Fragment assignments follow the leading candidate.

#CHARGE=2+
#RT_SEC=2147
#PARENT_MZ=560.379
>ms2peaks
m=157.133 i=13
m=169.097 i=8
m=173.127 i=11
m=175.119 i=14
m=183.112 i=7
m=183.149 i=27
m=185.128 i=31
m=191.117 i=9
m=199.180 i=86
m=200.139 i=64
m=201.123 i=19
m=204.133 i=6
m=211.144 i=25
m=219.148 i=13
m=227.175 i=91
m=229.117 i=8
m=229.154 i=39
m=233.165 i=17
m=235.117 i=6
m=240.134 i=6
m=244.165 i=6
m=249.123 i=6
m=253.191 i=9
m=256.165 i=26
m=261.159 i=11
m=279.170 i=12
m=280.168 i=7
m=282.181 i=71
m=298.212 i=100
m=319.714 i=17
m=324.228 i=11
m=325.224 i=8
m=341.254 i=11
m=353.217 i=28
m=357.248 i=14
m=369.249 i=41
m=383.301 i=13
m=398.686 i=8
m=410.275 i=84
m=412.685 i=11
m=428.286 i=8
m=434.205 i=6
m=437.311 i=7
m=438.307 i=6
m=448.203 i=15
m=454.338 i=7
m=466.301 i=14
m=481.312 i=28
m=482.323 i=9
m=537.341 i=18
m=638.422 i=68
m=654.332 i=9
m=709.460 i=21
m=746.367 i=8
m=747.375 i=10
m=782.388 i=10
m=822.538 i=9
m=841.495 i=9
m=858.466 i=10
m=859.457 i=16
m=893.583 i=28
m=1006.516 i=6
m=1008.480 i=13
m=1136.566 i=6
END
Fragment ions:
  199.180 a2
  211.144 y2-H2O
  227.175 b2
  229.154 y2
  256.165 internal ALA
  282.181 internal LAP
  298.212 b3
  319.714 y6++
  353.217 internal ALAP
  357.248 y3
  369.249 internal LALA
  410.275 y4-H2O
  428.286 y4
  638.422 y6
  709.460 y7
  822.538 y8
  893.583 y9
Sequence: LLALAPIAKPL (confidence 65%); alternatively LLAIAPIAKPL (confidence 30%)
These differ only by I and L, which have the same mass.

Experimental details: Organism(s): Nicotiana benthamiana. The sample: material: leaf; treatment: vehicle (DMSO). The peptides come from proteins digested with trypsin. Fragmentation was carried out by HCD, with Q Exactive as the instrument.